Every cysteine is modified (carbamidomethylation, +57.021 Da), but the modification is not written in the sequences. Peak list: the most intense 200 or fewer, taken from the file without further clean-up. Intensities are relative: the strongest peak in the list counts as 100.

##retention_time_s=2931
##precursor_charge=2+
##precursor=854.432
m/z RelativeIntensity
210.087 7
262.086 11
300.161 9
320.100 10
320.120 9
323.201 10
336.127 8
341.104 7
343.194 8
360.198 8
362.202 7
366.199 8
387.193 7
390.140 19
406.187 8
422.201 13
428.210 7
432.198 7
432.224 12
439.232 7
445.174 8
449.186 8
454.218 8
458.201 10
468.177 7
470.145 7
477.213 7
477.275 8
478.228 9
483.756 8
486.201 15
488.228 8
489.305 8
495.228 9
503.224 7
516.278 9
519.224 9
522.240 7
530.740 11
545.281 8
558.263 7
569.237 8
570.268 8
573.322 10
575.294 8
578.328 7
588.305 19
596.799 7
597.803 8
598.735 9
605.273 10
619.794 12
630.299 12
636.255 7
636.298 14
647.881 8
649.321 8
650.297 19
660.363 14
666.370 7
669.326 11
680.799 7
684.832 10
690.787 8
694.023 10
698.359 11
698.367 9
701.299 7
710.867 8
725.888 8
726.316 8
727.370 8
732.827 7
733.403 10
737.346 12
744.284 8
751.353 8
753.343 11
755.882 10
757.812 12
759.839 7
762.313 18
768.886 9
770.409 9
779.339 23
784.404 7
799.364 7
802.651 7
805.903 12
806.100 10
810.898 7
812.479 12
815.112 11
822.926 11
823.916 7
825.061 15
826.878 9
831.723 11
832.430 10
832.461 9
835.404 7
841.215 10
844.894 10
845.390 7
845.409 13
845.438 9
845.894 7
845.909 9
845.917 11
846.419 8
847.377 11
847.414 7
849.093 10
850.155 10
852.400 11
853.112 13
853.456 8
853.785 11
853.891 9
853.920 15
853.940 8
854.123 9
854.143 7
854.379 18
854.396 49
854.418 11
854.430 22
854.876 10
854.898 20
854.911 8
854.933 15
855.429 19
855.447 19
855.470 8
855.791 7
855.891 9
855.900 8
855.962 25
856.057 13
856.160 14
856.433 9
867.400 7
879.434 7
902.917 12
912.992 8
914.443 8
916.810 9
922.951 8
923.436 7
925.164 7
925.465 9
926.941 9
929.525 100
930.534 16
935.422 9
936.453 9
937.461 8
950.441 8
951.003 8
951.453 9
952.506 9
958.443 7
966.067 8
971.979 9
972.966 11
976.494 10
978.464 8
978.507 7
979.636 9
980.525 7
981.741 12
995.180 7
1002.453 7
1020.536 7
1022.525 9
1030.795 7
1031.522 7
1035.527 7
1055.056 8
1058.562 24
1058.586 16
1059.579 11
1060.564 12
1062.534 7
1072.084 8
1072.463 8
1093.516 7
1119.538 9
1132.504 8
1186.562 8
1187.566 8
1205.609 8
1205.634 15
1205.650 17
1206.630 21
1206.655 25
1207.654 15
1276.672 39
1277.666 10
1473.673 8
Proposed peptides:
* GNM[Oxidation]LAFEPTLEIQTK [0.90]
PTMs: oxidation on M3
Monoisotopic mass: 1706.8549 Da
Precursor neutral mass: 1706.849 Da
Residues the ladder does not order: G1-N2, M3-L4, T9-E11, I12-K15
Fragment ions: 929.525 [y8], 1276.672 [y11], 1058.562 [y9], 779.339 [b7], 854.430 [p^2], 1206.630 [y10 isotope], 650.297 [b6], 762.313 [b7-17], 930.534 [y8 isotope], 1205.634 [y10], 486.201 [b5-17], 1277.666 [y11 isotope], 832.461 [y7], 768.886 [y13^2], 845.438 [p-18^2], 489.305 [y4], 343.194 [int IQT], 503.224 [b5]

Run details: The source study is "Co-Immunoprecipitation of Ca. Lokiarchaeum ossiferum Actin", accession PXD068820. The sample originates from Candidatus Lokiarchaeum ossiferum. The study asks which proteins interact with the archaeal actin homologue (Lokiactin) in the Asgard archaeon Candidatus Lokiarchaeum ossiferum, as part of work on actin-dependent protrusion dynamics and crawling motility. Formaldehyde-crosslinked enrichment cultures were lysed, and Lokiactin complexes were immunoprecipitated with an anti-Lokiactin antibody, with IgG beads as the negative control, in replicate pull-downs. Sample details: material: formaldehyde-crosslinked cell lysate; treatment: anti-Lokiactin antibody pull-down; extract: immunoprecipitation, on-bead digest. The protein sample was treated with trypsin for digestion. Note that the instrument was timsTOF HT.